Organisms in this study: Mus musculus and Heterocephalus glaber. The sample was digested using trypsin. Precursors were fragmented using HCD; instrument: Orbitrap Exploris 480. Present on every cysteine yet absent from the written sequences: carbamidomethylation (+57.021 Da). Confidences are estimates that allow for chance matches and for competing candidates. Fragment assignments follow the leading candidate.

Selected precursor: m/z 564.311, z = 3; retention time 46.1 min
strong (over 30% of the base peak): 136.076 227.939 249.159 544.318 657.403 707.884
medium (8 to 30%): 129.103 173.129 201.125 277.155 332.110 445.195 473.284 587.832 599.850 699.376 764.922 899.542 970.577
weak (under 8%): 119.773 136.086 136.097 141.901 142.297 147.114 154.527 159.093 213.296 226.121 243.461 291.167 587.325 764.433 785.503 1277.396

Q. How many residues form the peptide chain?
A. The peptide is 16 residues long.

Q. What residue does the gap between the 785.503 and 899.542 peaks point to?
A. The peaks are 114.039 apart, matching asparagine (N) with residue mass 114.043.

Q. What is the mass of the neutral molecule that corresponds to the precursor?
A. The calculation (m/z − 1.00728) × 3 returns 1689.911 Da.

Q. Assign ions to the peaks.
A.
mz,ion
473.284,y5
544.318,y6
657.403,y7
785.503,y8
899.542,y9
970.577,y10
599.850,y12^2+
707.884,y14^2+
764.433,y15^2+
277.155,b2
699.376,y14-NH3^2+
249.159,a2
173.129,int(LS-CO)
201.125,int(LS)
332.110,int(SED)
445.195,int(LSED)
136.076,Imm-Y

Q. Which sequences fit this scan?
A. YLSEDIANKLAGALGR
Probability correct: 99%

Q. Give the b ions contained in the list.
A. b2.

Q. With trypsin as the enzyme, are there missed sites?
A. 1 missed: after K9.